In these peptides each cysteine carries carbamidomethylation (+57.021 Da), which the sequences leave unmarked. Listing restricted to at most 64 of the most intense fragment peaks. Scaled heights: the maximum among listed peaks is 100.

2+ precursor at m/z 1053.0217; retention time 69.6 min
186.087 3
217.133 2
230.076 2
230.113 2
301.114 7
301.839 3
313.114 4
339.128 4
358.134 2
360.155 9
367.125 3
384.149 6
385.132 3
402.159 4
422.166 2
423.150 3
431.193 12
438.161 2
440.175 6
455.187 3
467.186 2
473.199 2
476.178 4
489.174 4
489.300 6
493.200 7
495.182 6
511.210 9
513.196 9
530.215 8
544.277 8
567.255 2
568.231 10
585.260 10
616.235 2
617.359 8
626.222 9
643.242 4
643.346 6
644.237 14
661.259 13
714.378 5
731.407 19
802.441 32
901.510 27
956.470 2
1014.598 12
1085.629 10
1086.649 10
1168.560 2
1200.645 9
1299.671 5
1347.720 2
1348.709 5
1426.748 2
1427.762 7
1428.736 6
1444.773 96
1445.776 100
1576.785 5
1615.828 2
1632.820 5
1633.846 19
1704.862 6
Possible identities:
1. ANDTAGMPFDAIVANQGTAIK (confident)
Molecular formula: C90H145N25O31S
Calculated monoisotopic mass: 2104.0259 Da
Precursor error: +1.4 ppm
Bonds covered: 15 of 20
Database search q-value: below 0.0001
Stretches of unproven order: A1-N2, G17-K21
Ions assigned: 186.087 = b2, 230.076 = ND internal, 230.113 = TAG internal, 301.114 = b3, 360.155 = PFD internal, 384.149 = b4-18, 385.132 = b4-17, 402.159 = b4, 431.193 = PFDA internal, 455.187 = b5-18, 473.199 = b5, 489.300 = y5, 513.196 = b6-17, 530.215 = b6, 544.277 = PFDAI internal, 617.359 = y6, 643.242 = b7-18, 643.346 = PFDAIV internal, 644.237 = b7-17, 661.259 = b7, 714.378 = y7-17, 731.407 = y7, 802.441 = y8, 901.510 = y9, 1014.598 = y10, 1085.629 = y11, 1200.645 = y12, 1347.720 = y13, 1426.748 = y14-18, 1427.762 = y14-17, 1444.773 = y14, 1445.776 = y14 iso1, 1615.828 = y16-17, 1632.820 = y16

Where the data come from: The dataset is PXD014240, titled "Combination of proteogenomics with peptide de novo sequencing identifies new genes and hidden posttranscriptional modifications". Species sampled: Sordaria macrospora. Recorded for this sample: strain: R19027 (wild type); genotype: wild type; genome: PRJNA391581; material: mycelium; time: 7 days; medium: BMM liquid medium; method: trypsin digestion, pH 8. Protease for the digest: trypsin.